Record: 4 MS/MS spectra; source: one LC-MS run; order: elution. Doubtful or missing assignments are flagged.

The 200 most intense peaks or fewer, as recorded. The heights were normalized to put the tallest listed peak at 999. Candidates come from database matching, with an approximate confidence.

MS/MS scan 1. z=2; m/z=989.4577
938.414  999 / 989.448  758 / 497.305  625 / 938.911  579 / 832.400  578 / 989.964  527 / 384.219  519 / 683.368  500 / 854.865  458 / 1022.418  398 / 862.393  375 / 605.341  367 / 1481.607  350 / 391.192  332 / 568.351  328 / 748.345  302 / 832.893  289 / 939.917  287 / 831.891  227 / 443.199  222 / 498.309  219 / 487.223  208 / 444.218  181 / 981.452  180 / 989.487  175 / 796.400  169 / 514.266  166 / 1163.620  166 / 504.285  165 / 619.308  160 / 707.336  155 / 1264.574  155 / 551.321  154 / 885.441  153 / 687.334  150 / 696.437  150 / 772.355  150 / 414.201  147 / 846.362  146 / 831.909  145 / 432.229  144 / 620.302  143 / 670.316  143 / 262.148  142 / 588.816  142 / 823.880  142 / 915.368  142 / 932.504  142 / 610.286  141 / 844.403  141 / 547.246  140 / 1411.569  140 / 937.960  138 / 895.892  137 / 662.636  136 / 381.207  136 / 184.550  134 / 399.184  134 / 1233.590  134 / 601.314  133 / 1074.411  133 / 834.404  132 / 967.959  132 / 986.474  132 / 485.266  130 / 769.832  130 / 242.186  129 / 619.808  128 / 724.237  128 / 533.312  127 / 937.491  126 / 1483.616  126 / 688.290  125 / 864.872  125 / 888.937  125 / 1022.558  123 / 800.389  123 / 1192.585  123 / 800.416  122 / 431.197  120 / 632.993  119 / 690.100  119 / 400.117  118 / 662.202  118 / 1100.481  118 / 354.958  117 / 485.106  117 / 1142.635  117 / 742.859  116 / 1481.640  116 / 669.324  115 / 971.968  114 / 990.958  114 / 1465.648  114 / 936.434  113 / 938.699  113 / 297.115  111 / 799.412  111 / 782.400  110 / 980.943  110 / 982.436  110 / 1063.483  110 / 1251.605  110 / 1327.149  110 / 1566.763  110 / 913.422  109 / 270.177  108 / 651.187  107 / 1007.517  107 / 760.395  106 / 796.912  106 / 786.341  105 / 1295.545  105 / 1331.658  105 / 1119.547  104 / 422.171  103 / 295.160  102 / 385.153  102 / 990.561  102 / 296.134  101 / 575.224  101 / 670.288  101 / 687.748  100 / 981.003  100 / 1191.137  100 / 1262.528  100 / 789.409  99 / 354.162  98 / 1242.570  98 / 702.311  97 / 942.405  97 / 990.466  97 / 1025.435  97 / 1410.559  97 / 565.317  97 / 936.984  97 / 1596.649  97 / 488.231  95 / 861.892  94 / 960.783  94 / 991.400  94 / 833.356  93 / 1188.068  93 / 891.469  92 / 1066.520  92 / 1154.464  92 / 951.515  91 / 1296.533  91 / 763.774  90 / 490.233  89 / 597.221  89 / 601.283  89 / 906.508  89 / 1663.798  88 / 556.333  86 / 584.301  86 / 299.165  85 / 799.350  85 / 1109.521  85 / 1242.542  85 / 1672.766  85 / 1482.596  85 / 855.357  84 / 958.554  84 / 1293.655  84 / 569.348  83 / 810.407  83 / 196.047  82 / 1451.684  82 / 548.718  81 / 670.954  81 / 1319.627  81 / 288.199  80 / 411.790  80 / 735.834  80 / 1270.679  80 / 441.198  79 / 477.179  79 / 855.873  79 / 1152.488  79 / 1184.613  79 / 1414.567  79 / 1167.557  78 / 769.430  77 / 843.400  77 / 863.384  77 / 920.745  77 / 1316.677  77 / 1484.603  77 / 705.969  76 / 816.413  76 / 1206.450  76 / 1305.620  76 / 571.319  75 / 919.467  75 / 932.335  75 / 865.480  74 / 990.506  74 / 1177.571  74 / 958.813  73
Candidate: (cam)-LVNLADC(cam)LC(cam)NEDLESR (likely, 75%)
Peak identities:
989.448,precursor^2
497.305,b4
384.219,b3
683.368,b6
854.865,y14^2
1022.418,y8
862.393,y7
1481.607,y12
391.192,y3
568.351,b5
748.345,y6
498.309,b4 isotope
981.452,precursor-17^2 isotope
504.285,y4
619.308,y5
551.321,b5-17
846.362,y14-17^2
262.148,y2
1411.569,y11 isotope
895.892,y15-17^2
242.186,a2
980.943,precursor-17^2
270.177,b2
1295.545,y10
1410.559,y11
601.283,y5-18
843.400,b7

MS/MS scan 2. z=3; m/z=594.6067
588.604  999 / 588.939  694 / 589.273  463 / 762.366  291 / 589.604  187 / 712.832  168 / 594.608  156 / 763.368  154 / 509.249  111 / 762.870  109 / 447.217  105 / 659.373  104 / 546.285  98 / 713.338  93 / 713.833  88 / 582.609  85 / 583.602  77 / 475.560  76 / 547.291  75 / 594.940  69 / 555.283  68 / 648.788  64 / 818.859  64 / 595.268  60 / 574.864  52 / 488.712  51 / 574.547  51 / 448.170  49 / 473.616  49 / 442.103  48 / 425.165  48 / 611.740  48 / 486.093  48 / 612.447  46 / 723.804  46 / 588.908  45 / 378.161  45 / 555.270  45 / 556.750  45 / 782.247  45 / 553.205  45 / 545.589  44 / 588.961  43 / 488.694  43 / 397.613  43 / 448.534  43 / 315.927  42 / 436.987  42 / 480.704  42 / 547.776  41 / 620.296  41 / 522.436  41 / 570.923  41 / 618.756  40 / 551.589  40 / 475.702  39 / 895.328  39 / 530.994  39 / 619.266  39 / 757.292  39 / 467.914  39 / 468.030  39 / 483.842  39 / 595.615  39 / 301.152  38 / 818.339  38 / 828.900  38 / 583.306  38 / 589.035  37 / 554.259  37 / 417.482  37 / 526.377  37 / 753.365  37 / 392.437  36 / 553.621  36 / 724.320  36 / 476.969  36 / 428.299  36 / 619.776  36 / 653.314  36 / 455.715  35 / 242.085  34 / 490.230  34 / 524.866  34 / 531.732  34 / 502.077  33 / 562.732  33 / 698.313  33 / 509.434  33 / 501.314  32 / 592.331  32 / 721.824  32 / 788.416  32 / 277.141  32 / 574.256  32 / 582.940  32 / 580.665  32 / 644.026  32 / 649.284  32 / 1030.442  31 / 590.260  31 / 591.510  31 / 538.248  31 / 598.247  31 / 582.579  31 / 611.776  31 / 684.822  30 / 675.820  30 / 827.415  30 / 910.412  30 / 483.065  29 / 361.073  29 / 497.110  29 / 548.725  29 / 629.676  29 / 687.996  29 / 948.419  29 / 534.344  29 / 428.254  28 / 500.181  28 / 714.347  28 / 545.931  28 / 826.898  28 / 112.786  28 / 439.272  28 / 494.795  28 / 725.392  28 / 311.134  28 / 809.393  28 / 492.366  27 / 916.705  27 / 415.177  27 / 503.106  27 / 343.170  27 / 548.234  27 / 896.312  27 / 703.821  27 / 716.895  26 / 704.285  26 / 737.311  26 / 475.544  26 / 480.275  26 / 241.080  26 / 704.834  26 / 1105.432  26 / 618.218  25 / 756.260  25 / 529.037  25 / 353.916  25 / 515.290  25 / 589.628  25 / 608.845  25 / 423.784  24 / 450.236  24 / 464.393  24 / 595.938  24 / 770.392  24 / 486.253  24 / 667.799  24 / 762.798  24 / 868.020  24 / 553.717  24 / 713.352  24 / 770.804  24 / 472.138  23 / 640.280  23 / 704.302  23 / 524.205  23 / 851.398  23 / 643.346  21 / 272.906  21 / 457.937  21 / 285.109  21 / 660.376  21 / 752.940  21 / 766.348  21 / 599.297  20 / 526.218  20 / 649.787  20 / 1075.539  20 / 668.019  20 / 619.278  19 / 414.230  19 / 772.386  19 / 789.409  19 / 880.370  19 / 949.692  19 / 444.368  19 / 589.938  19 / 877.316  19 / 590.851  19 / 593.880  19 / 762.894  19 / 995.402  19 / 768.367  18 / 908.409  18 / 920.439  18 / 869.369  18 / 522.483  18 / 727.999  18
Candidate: EEVGEEAIVELVENGK + a calcium ion in place of two protons (+37.947 Da) (site open) (very likely, 90%)
Peak identities:
588.604,precursor-18^3
588.939,precursor-18^3 isotope
589.273,precursor-18^3 2nd isotope
762.366,y14^2
589.604,precursor-18^3 3rd isotope
712.832,y13^2
594.608,precursor^3
763.368,y14^2 2nd isotope
762.870,y14^2 isotope
447.217,y4
659.373,y6
546.285,y5
713.338,y13^2 isotope
713.833,y13^2 2nd isotope
475.560,y13^3
594.940,precursor^3 isotope
782.247,b7
551.589,y15^3
895.328,b8
301.152,y3-17
753.365,y14-18^2
788.416,y7
826.898,y15^2
415.177,b4
703.821,y13-18^2
241.080,b2-18
1105.432,b10-18
770.392,y7-18
660.376,y6 isotope
877.316,b8-18

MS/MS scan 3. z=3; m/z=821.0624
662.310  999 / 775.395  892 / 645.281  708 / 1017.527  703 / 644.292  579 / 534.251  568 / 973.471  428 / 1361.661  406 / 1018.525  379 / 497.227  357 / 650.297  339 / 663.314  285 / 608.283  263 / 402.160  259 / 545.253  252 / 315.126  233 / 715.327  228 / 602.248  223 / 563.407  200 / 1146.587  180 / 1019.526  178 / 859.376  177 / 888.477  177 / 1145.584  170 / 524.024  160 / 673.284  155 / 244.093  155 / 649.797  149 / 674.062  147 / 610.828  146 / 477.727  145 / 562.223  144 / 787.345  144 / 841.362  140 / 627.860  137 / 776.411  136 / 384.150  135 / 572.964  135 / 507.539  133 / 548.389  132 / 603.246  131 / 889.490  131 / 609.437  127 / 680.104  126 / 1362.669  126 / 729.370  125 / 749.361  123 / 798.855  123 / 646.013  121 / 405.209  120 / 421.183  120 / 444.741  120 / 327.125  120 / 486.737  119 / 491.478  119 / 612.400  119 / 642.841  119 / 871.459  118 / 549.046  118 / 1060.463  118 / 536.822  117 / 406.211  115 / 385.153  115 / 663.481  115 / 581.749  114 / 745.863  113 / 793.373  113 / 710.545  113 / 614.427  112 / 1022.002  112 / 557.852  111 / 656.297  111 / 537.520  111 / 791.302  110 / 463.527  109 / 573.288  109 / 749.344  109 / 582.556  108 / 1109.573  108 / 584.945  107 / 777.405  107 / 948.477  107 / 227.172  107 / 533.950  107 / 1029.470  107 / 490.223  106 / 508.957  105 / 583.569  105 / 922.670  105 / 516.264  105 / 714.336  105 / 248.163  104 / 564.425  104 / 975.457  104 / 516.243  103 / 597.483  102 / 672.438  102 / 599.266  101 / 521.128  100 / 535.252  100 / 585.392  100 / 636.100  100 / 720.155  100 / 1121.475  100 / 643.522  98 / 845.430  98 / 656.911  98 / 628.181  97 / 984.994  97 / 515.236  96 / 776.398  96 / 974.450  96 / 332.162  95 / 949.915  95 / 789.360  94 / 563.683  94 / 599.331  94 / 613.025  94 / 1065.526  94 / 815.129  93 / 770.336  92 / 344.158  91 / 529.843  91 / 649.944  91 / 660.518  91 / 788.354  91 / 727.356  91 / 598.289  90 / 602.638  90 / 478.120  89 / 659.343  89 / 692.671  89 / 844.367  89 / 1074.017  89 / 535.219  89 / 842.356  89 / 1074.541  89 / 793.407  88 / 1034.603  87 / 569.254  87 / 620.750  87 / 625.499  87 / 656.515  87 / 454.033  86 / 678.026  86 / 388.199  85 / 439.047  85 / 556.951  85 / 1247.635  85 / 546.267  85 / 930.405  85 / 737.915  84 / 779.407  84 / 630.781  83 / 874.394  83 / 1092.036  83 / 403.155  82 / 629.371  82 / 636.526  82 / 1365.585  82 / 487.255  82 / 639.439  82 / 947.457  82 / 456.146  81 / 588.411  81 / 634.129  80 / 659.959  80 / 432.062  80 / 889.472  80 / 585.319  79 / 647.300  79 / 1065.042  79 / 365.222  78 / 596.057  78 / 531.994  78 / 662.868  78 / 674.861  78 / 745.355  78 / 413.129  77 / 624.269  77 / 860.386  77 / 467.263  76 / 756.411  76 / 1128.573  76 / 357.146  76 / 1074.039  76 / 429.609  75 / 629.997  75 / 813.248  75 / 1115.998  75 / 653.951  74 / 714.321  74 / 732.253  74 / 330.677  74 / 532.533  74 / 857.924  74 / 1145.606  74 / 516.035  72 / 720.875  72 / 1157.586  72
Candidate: (cam)-DAASLESQLQDTQELLQEETR (likely, 70%)
Peak identities:
662.310,y5
775.395,y6
645.281,y5-17
1017.527,y8
644.292,b6
534.251,y4
1361.661,y11
1018.525,y8 isotope
497.227,b5-18
663.314,y5 isotope
402.160,b4
315.126,b3
1146.587,y9 isotope
1019.526,y8 2nd isotope
859.376,b8
888.477,y7
1145.584,y9
244.093,b2
841.362,b8-18
384.150,b4-18
1362.669,y11 isotope
405.209,y3
444.741,y7^2
871.459,y7-17
745.863,y12^2 isotope
793.373,y13-17^2
1022.002,y17-17^2
573.288,y9^2
516.243,y4-18
535.252,y4 isotope
515.236,b5
776.398,y6 isotope
1065.526,y18-17^2
1074.017,y18^2
842.356,b8-17
388.199,y6^2
745.355,y12^2
860.386,b8 isotope
1128.573,y9-17

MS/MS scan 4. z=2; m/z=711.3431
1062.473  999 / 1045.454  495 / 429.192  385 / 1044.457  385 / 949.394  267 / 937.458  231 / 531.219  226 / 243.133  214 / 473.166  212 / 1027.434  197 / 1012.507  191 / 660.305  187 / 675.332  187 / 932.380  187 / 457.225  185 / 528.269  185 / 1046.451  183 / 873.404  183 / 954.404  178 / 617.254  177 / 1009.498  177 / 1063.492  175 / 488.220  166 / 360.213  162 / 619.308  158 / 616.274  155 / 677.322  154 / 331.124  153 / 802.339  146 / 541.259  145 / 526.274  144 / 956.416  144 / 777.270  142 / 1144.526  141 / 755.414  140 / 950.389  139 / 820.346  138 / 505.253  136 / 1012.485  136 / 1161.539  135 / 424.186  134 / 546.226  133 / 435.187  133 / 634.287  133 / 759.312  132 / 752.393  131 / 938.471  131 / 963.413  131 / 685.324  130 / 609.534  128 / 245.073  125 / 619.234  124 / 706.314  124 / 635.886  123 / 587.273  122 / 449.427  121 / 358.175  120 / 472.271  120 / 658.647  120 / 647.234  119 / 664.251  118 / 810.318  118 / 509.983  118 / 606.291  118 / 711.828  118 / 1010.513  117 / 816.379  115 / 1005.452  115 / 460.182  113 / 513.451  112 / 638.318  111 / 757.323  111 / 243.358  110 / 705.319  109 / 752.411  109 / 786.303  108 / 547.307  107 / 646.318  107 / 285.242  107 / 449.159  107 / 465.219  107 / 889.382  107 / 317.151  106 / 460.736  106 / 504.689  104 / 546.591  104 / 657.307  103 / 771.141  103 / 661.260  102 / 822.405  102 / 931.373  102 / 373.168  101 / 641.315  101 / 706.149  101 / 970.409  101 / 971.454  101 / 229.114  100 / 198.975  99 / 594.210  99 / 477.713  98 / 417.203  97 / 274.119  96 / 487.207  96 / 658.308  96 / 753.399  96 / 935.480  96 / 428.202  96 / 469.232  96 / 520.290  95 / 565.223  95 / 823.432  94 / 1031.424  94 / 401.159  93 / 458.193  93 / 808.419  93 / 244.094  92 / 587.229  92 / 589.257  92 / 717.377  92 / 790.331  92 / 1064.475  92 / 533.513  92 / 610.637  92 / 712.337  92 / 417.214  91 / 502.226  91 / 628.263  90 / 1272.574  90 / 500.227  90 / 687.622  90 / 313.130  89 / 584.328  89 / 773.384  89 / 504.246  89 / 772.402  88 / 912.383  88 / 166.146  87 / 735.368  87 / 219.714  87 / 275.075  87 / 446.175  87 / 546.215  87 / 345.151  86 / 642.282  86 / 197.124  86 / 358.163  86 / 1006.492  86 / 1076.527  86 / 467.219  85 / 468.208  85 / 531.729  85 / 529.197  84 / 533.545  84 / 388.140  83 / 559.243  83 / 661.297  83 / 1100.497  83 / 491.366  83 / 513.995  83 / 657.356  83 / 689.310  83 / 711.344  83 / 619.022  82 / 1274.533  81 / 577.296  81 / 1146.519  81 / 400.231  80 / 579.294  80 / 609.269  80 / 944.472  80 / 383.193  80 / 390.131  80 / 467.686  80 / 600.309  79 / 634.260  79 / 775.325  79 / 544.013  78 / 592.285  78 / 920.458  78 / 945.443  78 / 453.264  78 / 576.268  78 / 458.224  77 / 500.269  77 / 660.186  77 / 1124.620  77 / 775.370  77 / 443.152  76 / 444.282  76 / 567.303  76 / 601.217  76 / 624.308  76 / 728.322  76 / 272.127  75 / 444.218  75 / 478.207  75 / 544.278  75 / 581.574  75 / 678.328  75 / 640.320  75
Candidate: GVDNTFADELVEL (near certain, 99%)
Error: -0.4 ppm | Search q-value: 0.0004
Peak identities:
1062.473,b10
1045.454,b10-17
1044.457,b10-18
949.394,b9
243.133,y2-18
1046.451,b10-17 isotope
617.254,b6-17
360.213,y3
616.274,b6-18
677.322,a7
331.124,internal DNT
802.339,b8-18
1144.526,b11-17
950.389,b9 isotope
820.346,b8
1161.539,b11
435.187,internal TFAD
634.287,b6
606.291,a6
705.319,b7
931.373,b9-18
935.480,y8
1272.574,b12-18
584.328,y5-18
358.163,internal DEL
711.344,precursor^2
272.127,b3
678.328,a7 isotope

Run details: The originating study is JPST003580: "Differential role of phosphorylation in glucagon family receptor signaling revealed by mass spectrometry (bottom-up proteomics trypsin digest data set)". Source organism: Homo sapiens. FreeStyle 293-F lysates; anti-FLAG (or streptavidin) enrichment on AssayMap Bravo; reduction, alkylation, trypsin/Lys-C digest; nanoElute C18 80 min gradient on timsTOF Pro, DDA-PASEF and DIA-PASEF; Mascot search and Skyline quantification. Conditions of this sample: strain: FreeStyle 293-F; material: cells; treatment: glucagon (1-29); dose: 1 µM; time: 10 min. Proteolytic enzyme: trypsin.